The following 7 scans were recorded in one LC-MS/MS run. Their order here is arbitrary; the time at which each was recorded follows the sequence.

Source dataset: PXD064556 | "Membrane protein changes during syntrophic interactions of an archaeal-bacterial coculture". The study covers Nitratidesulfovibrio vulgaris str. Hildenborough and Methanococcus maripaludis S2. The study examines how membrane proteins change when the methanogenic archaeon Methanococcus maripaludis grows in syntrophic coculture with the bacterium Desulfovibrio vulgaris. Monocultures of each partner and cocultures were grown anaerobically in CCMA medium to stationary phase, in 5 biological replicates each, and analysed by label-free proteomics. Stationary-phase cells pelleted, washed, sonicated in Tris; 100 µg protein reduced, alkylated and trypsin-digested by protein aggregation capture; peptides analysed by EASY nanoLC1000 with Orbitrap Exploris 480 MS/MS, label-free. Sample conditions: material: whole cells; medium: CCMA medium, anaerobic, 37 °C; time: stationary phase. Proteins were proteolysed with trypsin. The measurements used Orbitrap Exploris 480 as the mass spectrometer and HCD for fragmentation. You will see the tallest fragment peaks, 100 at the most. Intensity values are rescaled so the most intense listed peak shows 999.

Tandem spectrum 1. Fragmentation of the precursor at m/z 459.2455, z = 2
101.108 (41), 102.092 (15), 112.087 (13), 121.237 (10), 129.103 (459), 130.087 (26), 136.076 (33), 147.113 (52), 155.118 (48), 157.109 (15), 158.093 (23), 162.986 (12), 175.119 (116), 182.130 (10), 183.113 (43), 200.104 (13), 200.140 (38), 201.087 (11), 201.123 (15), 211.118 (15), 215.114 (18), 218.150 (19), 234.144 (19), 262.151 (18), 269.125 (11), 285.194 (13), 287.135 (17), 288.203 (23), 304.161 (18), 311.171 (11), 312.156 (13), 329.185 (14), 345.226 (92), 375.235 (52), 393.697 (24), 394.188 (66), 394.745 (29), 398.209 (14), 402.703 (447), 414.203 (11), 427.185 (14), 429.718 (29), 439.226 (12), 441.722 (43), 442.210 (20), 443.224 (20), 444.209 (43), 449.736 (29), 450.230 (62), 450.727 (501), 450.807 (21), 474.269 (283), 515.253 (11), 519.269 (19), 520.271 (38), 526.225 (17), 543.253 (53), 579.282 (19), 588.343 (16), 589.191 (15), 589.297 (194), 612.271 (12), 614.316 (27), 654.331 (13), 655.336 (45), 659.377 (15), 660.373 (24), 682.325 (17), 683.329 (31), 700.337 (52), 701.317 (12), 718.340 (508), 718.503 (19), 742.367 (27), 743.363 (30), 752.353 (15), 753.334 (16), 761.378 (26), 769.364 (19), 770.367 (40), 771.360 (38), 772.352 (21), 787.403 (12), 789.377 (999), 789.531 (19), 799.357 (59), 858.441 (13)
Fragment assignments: 175.119 y1; 304.161 y2; 474.269 y4; 589.297 y5; 718.340 y6; 789.377 y7; 200.140 b2; 329.185 b3; 444.209 b4; 614.316 b6; 743.363 b7; 157.109 y1-H2O; 158.093 y1-NH3; 287.135 y2-NH3; 700.337 y6-H2O; 701.317 y6-NH3; 771.360 y7-H2O; 772.352 y7-NH3; 182.130 b2-H2O; 183.113 b2-NH3; 311.171 b3-H2O; 312.156 b3-NH3; 427.185 b4-NH3; 101.108 a1; 450.230 parent-H2O++; 450.727 parent-NH3++; 201.087 int(AE); 112.087 immonium R-NH3
Candidate: KAEDGLER
Match probability: 90%
Alternative assignments: -
RT (min): 7.5

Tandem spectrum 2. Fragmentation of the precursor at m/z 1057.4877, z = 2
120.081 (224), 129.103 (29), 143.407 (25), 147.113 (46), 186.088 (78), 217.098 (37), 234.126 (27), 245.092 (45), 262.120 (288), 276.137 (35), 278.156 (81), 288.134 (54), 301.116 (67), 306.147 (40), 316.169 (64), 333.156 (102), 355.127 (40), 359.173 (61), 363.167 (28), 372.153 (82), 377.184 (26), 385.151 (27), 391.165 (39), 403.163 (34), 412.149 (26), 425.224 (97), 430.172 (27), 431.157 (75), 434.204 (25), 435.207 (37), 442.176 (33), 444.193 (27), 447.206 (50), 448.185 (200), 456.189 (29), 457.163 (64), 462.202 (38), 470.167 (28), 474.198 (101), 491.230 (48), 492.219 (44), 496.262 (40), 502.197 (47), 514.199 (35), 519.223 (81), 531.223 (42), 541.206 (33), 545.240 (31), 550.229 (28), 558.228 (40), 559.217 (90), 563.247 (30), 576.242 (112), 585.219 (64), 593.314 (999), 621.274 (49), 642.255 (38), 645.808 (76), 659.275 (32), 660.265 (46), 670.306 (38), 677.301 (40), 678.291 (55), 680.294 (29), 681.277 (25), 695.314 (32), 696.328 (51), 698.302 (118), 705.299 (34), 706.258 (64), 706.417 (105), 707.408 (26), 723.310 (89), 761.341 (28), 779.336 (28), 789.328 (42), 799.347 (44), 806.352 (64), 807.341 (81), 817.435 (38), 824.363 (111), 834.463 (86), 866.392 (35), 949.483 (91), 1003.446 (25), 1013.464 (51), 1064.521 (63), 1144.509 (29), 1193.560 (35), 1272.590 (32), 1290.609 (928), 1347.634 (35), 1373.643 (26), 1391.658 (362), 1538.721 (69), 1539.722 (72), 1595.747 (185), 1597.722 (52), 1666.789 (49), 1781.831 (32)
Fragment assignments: 147.113 y1; 278.156 y2; 425.224 y3; 496.262 y4; 593.314 y5; 834.463 y7; 949.483 y8; 1064.521 y9; 1193.560 y10; 1290.609 y11; 645.808 y11++; 1391.658 y12; 696.328 y12++; 1538.721 y13; 1595.747 y14; 1666.789 y15; 1781.831 y16; 262.120 b2; 333.156 b3; 448.185 b4; 519.223 b5; 576.242 b6; 723.310 b7; 824.363 b8; 129.103 y1-H2O; 817.435 y7-NH3; 1272.590 y11-H2O; 1373.643 y12-H2O; 245.092 b2-NH3; 430.172 b4-H2O; 431.157 b4-NH3; 502.197 b5-NH3; 558.228 b6-H2O; 559.217 b6-NH3; 705.299 b7-H2O; 806.352 b8-H2O; 807.341 b8-NH3; 234.126 a2; 491.230 a5; 695.314 a7; 186.088 int(NA); 276.137 int(AGF); 288.134 int(GFT-H2O); 301.116 int(NAD); 306.147 int(GFT); 316.169 int(PAF); 372.153 int(NADA); 377.184 int(AGFT); 391.165 int(DAGF); 447.206 int(PAFM); 585.219 int(PEDDQ); 698.302 int(PEDDQL); 120.081 immonium F; 1539.722 y13 M+1
Candidate: FNADAGFTPEDDQLPAFMK
Match probability: 99%
Alternative assignments: -
RT (min): 38.1

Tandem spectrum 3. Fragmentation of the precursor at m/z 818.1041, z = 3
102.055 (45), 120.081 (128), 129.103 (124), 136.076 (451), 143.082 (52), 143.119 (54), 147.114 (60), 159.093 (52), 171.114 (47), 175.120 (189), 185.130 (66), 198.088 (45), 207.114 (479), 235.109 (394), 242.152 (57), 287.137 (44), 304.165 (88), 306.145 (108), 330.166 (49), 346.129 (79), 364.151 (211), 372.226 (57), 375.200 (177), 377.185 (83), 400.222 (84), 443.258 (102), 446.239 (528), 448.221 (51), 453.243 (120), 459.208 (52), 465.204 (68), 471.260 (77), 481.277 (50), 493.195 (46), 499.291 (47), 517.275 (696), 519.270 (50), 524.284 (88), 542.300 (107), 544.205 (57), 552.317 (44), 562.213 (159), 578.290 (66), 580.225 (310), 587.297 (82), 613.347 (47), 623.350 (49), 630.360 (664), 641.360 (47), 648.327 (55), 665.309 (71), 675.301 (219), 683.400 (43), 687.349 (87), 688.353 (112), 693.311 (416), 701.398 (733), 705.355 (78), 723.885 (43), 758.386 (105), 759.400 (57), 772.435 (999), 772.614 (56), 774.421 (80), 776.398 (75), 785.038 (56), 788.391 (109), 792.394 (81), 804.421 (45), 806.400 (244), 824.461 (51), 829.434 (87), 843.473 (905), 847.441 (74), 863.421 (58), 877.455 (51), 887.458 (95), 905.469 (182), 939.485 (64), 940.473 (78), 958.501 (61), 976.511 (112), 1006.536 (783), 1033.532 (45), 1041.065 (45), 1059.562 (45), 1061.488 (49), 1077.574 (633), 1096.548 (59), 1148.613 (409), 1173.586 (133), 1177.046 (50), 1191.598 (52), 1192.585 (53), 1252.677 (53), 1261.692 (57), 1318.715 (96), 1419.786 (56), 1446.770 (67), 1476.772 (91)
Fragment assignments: 175.120 y1; 304.165 y2; 375.200 y3; 446.239 y4; 517.275 y5; 630.360 y6; 701.398 y7; 772.435 y8; 843.473 y9; 1006.536 y10; 1077.574 y11; 1148.613 y12; 1261.692 y13; 1318.715 y14; 1419.786 y15; 1476.772 y16; 774.421 y17++; 235.109 b2; 364.151 b3; 465.204 b4; 580.225 b5; 693.311 b6; 806.400 b7; 905.469 b8; 976.511 b9; 1033.532 b10; 1191.598 b12; 1446.770 b15; 287.137 y2-NH3; 1059.562 y11-H2O; 562.213 b5-H2O; 675.301 b6-H2O; 788.391 b7-H2O; 887.458 b8-H2O; 958.501 b9-H2O; 1173.586 b12-H2O; 207.114 a2; 143.082 int(AA); 143.119 int(VA-CO); 171.114 int(VA); 185.130 int(LA); 242.152 int(GLA); 306.145 int(AAY); 330.166 int(TDI); 346.129 int(ETD); 377.185 int(AAYA); 459.208 int(ETDI); 493.195 int(FETD); 102.055 immonium E; 120.081 immonium F; 136.076 immonium Y
Candidate: SFETDIIVAGTGLAAYAAAIAAAER
Match probability: 99%
Alternative assignments: -
RT (min): 56.7

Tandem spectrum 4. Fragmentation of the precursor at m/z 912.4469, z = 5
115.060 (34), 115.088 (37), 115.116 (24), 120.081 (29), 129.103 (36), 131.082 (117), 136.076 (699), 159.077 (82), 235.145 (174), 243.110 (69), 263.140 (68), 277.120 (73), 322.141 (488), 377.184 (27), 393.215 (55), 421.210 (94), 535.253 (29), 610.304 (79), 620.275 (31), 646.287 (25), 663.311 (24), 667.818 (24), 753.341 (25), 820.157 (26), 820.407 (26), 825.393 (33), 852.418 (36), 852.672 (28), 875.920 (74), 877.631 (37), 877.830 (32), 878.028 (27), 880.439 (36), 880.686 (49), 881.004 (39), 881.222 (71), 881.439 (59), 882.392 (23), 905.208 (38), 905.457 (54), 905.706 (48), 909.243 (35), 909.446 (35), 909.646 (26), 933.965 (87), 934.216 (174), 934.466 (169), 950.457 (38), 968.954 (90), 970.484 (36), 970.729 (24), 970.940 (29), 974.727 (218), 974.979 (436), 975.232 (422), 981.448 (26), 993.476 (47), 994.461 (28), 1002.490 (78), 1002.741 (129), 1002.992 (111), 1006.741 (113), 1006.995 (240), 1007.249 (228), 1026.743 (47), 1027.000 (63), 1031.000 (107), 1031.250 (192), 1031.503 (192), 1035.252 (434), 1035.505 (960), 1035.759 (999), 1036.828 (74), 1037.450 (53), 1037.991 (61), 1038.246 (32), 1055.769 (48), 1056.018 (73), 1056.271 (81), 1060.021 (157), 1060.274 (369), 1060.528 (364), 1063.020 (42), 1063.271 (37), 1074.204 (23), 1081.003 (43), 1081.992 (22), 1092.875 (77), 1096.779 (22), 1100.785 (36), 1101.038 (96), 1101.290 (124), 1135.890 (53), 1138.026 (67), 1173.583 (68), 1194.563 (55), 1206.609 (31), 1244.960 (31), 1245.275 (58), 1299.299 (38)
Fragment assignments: 610.304 y10++; 667.818 y11++; 825.393 y14++; 875.920 y15++; 968.954 y16++; 1081.003 y18++; 1138.026 y19++; 1194.563 y20++; 950.457 y25+++; 993.476 y26+++; 1092.875 y29+++; 1135.890 y30+++; 1173.583 y31+++; 1206.609 y32+++; 1244.960 y33+++; 1299.299 y34+++; 159.077 b2; 322.141 b3; 421.210 b4; 535.253 b5; 663.311 b6; 970.484 b26+++; 646.287 b6-NH3; 131.082 a2; 393.215 a4; 377.184 int(YVN); 120.081 immonium F; 136.076 immonium Y
Candidate: SAYVNQYDVLEGIKEGGTFVLNSHWTSVEDMERELPASMR
Match probability: 99%
Alternative assignments: -
RT (min): 47.7

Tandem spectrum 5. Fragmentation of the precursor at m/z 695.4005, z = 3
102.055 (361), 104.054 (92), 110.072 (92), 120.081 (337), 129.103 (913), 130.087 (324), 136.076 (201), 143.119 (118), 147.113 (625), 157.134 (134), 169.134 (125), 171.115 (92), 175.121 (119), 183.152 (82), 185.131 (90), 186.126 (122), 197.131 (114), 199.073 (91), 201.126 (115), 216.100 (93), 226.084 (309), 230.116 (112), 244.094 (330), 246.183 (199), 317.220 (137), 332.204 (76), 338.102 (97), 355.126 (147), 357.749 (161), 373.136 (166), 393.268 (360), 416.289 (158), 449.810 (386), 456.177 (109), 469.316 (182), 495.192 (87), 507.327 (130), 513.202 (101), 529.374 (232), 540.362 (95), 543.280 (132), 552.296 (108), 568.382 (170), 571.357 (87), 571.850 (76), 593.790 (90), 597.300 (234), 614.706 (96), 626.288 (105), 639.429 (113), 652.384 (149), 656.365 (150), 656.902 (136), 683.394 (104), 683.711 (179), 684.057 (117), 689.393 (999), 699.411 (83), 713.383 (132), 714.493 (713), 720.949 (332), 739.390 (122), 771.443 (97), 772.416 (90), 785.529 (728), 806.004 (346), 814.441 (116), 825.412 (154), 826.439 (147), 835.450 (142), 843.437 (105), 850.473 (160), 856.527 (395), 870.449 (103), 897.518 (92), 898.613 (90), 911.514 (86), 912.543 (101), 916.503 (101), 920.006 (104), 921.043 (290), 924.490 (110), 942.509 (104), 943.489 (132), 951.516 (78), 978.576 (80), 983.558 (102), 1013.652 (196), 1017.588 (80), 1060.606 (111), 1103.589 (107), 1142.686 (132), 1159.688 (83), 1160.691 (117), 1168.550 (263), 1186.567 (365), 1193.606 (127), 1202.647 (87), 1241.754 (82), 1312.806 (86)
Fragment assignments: 147.113 y1; 246.183 y2; 317.220 y3; 416.289 y4; 529.374 y5; 714.493 y7; 357.749 y7++; 785.529 y8; 393.268 y8++; 898.613 y9; 449.810 y9++; 1013.652 y10; 507.327 y10++; 1142.686 y11; 571.850 y11++; 1241.754 y12; 1312.806 y13; 656.902 y13++; 720.949 y14++; 806.004 y16++; 856.527 y17++; 571.357 y17+++; 921.043 y18++; 652.384 y19+++; 244.094 b2; 373.136 b3; 843.437 b8; 942.509 b9; 1186.567 b11; 593.790 b11++; 920.006 b18++; 129.103 y1-H2O; 130.087 y1-NH3; 912.543 y18-NH3++; 226.084 b2-H2O; 355.126 b3-H2O; 456.177 b4-H2O; 513.202 b5-H2O; 626.288 b6-H2O; 825.412 b8-H2O; 924.490 b9-H2O; 1168.550 b11-H2O; 826.439 b16-NH3++; 102.055 a1; 216.100 a2; 689.393 parent-H2O+++; 143.119 int(GI-CO); 157.134 int(LA-CO); 171.115 int(GI); 185.131 int(LA); 186.126 int(GK)
Candidate: ENETGIKAVEDLAGKIVAVK
Match probability: 90%
Alternative assignments: -
RT (min): 37.8

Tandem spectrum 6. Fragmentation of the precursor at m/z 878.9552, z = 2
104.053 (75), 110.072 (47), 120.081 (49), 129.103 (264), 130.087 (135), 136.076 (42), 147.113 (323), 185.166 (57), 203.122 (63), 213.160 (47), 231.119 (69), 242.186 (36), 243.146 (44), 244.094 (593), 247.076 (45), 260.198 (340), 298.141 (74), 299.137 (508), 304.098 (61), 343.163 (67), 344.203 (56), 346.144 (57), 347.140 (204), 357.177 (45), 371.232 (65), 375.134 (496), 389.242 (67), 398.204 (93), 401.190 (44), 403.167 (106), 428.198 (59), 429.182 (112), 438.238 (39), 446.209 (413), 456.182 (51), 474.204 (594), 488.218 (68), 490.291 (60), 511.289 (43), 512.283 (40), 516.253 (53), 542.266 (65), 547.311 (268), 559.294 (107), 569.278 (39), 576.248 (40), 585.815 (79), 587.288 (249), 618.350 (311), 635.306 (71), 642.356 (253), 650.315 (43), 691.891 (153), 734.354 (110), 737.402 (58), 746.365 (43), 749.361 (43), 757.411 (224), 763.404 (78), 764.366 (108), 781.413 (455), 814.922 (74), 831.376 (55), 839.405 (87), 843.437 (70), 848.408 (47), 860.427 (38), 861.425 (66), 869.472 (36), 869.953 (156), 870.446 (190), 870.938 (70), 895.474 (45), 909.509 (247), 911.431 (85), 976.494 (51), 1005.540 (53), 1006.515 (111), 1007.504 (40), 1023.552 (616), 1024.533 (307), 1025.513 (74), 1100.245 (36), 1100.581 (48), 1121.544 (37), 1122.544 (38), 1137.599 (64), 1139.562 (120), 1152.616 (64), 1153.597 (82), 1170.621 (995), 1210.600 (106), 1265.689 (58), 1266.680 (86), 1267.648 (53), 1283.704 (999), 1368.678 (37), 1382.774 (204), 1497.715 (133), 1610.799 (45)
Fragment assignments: 147.113 y1; 260.198 y2; 389.242 y3; 490.291 y4; 547.311 y5; 618.350 y6; 781.413 y7; 909.509 y8; 1023.552 y9; 512.283 y9++; 1170.621 y10; 585.815 y10++; 1283.704 y11; 642.356 y11++; 1382.774 y12; 691.891 y12++; 757.411 y13++; 814.922 y14++; 843.437 y15++; 244.094 b3; 375.134 b4; 474.204 b5; 587.288 b6; 734.354 b7; 848.408 b8; 976.494 b9; 1139.562 b10; 1210.600 b11; 1368.678 b13; 1497.715 b14; 749.361 b14++; 1610.799 b15; 129.103 y1-H2O; 130.087 y1-NH3; 242.186 y2-H2O; 371.232 y3-H2O; 763.404 y7-H2O; 1005.540 y9-H2O; 1152.616 y10-H2O; 1153.597 y10-NH3; 1265.689 y11-H2O; 1266.680 y11-NH3; 569.278 b6-H2O; 831.376 b8-NH3; 1121.544 b10-H2O; 1122.544 b10-NH3; 347.140 a4; 446.209 a5; 559.294 a6; 869.953 parent-H2O++; 870.446 parent-NH3++; 185.166 int(VL-CO); 203.122 int(MV-CO); 213.160 int(VL); 231.119 int(MV); 243.146 int(NK); 247.076 int(DM); 304.098 int(GDM); 344.203 int(MVL); 346.144 int(DMV); 403.167 int(GDMV); 104.053 immonium M; 120.081 immonium F; 136.076 immonium Y
Candidate: AGDMVLFNKYAGTEIK
Match probability: 99%
Alternative assignments: -
RT (min): 28.9

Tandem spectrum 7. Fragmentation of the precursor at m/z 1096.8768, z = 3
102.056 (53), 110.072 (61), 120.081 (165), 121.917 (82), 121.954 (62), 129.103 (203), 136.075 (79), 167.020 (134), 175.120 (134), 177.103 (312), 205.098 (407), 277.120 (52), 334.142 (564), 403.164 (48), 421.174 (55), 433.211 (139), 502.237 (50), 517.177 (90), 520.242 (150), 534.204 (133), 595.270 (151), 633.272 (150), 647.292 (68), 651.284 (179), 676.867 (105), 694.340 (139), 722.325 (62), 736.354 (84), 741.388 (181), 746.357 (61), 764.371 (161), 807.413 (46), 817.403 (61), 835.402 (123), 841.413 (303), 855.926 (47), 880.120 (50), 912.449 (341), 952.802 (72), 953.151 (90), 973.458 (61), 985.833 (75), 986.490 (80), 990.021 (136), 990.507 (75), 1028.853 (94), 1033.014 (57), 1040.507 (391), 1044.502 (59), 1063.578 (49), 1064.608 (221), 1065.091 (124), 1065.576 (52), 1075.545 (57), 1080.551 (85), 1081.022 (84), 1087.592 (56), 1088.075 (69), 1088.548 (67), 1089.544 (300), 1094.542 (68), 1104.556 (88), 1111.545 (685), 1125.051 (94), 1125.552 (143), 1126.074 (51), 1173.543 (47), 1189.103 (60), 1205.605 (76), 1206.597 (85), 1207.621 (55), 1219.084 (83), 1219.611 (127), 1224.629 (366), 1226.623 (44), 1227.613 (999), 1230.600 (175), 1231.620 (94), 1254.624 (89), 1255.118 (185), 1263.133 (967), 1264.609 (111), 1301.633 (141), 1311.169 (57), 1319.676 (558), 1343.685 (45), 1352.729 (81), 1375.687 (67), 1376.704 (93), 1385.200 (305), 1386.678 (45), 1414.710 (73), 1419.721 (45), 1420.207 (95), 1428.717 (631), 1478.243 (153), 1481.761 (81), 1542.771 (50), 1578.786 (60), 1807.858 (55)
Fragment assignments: 175.120 y1; 595.270 y5; 694.340 y6; 841.413 y7; 912.449 y8; 1040.507 y9; 1111.545 y10; 1224.629 y11; 1352.729 y12; 676.867 y12++; 1481.761 y13; 741.388 y13++; 855.926 y15++; 1227.613 y21++; 1263.133 y22++; 1319.676 y23++; 1385.200 y24++; 1428.717 y25++; 1478.243 y26++; 985.833 y26+++; 1542.771 y27++; 1028.853 y27+++; 205.098 b2; 334.142 b3; 433.211 b4; 520.242 b5; 651.284 b6; 764.371 b7; 835.402 b8; 1578.786 b14; 1807.858 b16; 1089.544 b19++; 1125.051 b20++; 1189.103 b21++; 1254.624 y22-NH3++; 1311.169 y23-NH3++; 1419.721 y25-H2O++; 1420.207 y25-NH3++; 502.237 b5-H2O; 633.272 b6-H2O; 746.357 b7-H2O; 817.403 b8-H2O; 1081.022 b19-NH3++; 177.103 a2; 807.413 a8; 277.120 int(FE); 102.056 immonium E; 120.081 immonium F; 136.075 immonium Y; 1125.552 b20++ M+1; 1255.118 y22-NH3++ M+1
Candidate: GFEVSMIAPNNRYVNDEKIAQAFVSMMAR
Match probability: 99%
Alternative assignments: -
RT (min): 47.0